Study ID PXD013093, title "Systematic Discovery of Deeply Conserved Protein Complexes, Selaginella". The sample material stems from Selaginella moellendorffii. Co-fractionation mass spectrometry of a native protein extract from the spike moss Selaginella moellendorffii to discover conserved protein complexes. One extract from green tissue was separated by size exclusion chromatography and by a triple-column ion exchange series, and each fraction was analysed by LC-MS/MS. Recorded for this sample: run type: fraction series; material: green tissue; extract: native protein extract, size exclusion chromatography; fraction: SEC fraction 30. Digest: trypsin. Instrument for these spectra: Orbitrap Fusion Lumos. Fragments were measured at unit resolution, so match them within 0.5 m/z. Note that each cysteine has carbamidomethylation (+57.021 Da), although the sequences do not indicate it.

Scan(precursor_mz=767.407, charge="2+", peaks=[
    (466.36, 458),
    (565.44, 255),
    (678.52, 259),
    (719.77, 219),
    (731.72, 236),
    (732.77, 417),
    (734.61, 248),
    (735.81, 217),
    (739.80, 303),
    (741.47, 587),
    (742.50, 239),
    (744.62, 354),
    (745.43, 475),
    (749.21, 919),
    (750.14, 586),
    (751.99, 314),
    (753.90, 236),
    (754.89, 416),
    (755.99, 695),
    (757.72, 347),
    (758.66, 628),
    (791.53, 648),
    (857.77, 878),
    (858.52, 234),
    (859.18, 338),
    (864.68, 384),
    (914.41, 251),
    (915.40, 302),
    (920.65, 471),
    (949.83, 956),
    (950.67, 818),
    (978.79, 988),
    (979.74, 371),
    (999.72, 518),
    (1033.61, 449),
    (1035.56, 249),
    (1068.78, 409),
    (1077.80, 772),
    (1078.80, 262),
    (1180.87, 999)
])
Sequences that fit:
1) GGGTALVNGELVYQR, probability 90%
Molecular formula: C66H108N20O22
Explained intensity: 26%
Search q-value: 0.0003
Source protein: TauD/TfdA-like domain-containing protein (SELMODRAFT_117522, D8SIJ1)
Position in protein: 122-136
Observed mass: 1532.799 Da
Order not shown by the fragments: G1-L6, G9-E10, Y13-R15
Peaks accounted for:
ion	m/z
y3	466.36
y4	565.44
y5	678.52
y7	864.68
y8	978.79
y9	1077.80
b12	1068.78
prec-H2O^2+	758.66
y8 isotope	979.74
y9 isotope	1078.80